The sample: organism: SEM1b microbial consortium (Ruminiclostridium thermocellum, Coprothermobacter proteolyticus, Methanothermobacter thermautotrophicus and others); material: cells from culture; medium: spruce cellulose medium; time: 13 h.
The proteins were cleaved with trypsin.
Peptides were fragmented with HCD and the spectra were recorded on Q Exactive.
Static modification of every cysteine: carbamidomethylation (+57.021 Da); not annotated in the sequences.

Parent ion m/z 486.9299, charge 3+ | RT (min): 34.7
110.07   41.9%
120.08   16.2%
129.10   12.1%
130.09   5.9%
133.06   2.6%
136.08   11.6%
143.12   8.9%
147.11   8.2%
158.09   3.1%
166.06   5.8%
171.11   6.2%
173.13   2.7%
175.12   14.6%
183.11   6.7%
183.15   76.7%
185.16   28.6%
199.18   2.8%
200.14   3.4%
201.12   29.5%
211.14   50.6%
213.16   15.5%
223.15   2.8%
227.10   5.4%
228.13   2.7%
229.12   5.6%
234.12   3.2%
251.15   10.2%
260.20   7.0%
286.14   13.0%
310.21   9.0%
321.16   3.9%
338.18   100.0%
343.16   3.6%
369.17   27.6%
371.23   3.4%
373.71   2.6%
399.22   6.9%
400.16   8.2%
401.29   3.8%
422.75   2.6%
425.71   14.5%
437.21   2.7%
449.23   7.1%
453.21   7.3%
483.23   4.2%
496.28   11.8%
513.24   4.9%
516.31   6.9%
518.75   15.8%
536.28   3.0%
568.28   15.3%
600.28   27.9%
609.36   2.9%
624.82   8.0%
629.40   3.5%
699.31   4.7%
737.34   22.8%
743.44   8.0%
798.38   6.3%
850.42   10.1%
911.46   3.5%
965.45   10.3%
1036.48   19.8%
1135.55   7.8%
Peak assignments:
- H immonium, 110.07
- F immonium, 120.08
- Y immonium, 136.08
- int VA-CO, 143.12
- y1-NH3, 158.09
- int VA, 171.11
- y1, 175.12
- a2, 183.15
- int LV-CO, 185.16
- int DI-CO, 201.12
- b2, 211.14
- int LV, 213.16
- int IH-CO, 223.15
- int DI, 229.12
- int IH, 251.15
- int VAD, 286.14
- int PLV, 310.21
- y2-NH3, 321.16
- y2, 338.18
- y5(2+), 369.17
- int LVAD, 399.22
- int HFD, 400.16
- y6(2+), 425.71
- int ADIH, 437.21
- y11(3+), 449.23
- y3, 453.21
- y7(2+), 483.23
- int PLVAD, 496.28
- int DIHF, 513.24
- y8(2+), 518.75
- y9(2+), 568.28
- y4, 600.28
- b6, 609.36
- y10(2+), 624.82
- y5, 737.34
- y6, 850.42
- y7, 965.45
- y8, 1036.48
- y9, 1135.55
Proposed sequence: IPLVADIHFDYR, 99%
Mods: none
Precursor error: +0.8 ppm
Intensity explained: 85%
Backbone bonds with an ion: 11 of 11
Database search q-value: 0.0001
From protein: 4-hydroxy-3-methylbut-2-en-1-yl diphosphate synthase (flavodoxin) (ispG, A3DE50)
Measured neutral mass: 1457.768 Da
Order not fixed by the main ion series: none